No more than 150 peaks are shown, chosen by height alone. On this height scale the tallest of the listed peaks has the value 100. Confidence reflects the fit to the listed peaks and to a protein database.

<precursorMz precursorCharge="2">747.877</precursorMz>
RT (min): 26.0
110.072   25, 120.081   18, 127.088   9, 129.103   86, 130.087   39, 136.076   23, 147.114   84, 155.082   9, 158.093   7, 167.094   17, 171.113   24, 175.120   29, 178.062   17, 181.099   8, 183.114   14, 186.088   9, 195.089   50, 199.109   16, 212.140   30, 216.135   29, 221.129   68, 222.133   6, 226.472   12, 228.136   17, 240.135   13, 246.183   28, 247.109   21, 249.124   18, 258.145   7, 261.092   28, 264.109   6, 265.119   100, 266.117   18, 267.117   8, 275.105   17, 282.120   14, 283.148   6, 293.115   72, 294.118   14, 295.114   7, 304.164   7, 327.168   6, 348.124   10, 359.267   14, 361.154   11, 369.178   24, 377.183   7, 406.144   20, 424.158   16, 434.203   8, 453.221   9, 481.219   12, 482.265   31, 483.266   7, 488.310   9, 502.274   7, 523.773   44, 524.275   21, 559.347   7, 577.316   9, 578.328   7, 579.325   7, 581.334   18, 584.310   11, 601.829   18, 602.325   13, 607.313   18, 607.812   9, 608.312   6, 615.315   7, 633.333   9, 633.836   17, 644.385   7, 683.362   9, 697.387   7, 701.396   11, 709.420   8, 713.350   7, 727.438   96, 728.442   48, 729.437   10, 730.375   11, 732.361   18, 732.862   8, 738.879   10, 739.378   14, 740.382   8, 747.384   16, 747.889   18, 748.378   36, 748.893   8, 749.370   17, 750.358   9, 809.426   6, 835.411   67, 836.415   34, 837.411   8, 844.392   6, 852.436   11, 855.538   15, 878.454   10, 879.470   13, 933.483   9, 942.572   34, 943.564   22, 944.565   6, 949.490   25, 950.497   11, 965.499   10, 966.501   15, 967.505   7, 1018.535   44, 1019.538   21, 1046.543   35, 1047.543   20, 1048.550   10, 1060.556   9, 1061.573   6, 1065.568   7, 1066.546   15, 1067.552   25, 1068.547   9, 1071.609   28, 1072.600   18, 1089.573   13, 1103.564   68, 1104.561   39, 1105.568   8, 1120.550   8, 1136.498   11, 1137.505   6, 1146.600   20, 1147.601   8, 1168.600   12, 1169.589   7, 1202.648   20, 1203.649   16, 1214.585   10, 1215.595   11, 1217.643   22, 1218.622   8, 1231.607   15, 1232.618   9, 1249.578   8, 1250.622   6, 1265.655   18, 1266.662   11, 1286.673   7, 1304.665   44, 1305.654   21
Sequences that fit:
1. EYMESKPAAELVK (0.99)
Modifications: none
Formula: C66H107N15O22S
Observed mass: 1493.739 Da
Order taken from the database: P7-A8
Matched peaks: 129.103 [y1-H2O]; 130.087 [y1-NH3]; 136.076 [immonium Y]; 147.114 [y1]; 240.135 [int(PAA)]; 246.183 [y2]; 265.119 [a2]; 275.105 [b2-H2O]; 293.115 [b2]; 294.118 [b2 iso1]; 348.124 [int(MES)]; 359.267 [y3]; 369.178 [int(PAAE)]; 406.144 [b3-H2O]; 424.158 [b3]; 482.265 [int(PAAEL)]; 483.266 [int(PAAEL) iso1]; 488.310 [y4]; 559.347 [y5]; 581.334 [int(PAAELV)]; 601.829 [y11^2]; 602.325 [y11^2 iso1]; 683.362 [y12^2]; 727.438 [y7]; 728.442 [y7 iso1]; 738.879 [precursor-H2O^2]; 739.378 [precursor-H2O^2 iso1]; 855.538 [y8]; 942.572 [y9]; 1071.609 [y10]; 1136.498 [b10]; 1137.505 [b10 iso1]; 1202.648 [y11]; 1203.649 [y11 iso1]; 1249.578 [b11]

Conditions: The peptides come from proteins digested with trypsin. MS2 fragmentation method: HCD.